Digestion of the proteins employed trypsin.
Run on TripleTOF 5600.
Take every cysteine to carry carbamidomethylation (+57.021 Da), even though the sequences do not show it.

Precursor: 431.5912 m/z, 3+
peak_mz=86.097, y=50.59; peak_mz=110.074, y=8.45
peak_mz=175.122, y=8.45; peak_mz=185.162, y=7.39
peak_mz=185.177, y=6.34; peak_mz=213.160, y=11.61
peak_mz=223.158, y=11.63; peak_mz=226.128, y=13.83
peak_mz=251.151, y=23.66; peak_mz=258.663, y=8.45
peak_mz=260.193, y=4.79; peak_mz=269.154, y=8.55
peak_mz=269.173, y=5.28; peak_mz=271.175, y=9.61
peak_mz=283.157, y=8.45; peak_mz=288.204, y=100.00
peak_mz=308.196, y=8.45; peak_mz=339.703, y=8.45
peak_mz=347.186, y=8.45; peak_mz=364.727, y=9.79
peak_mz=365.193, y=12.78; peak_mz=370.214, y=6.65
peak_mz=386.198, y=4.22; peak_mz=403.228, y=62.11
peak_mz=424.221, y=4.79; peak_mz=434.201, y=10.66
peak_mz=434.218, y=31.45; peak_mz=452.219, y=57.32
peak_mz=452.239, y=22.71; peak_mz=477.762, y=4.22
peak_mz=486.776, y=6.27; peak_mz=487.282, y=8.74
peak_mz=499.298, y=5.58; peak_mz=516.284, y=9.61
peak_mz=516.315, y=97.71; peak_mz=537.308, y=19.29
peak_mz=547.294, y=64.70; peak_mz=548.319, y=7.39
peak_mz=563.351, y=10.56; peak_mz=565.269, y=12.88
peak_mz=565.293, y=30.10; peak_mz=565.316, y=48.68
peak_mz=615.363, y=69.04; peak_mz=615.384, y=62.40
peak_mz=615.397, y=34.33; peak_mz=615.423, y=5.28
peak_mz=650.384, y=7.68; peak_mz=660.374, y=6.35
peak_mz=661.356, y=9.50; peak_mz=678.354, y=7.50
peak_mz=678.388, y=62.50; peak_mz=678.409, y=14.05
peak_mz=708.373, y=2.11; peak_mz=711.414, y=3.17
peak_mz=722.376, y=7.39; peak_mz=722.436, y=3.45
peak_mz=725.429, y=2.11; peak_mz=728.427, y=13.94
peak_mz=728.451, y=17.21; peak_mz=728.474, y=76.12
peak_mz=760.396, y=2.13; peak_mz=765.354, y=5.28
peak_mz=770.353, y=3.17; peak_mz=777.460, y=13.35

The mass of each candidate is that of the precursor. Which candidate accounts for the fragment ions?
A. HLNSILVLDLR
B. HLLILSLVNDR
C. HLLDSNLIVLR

A: HLNSILVLDLR. Matching b and y ions: 16 for A, 2 for B and 3 for C.

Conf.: 99%
Peak assignments:
ion	m/z
y(1)	175.122
y(2)	288.204
y(3)	403.228
y(4)	516.315
y(4)^2	258.663
y(5)	615.384
y(5)^2	308.196
y(6)	728.474
b(2)	251.151
b(3)	365.193
b(4)	452.219
b(5)	565.316
b(5)^2	283.157
b(6)	678.388
b(6)^2	339.703
b(7)	777.460
y(2)-NH3	271.175
y(3)-NH3	386.198
b(3)-H2O	347.186
b(4)-H2O	434.218
b(5)-H2O	547.294
b(6)-H2O	660.374
b(6)-NH3	661.356
a(2)	223.158
LV internal	213.160
Imm-L/I	86.097
Imm-H	110.074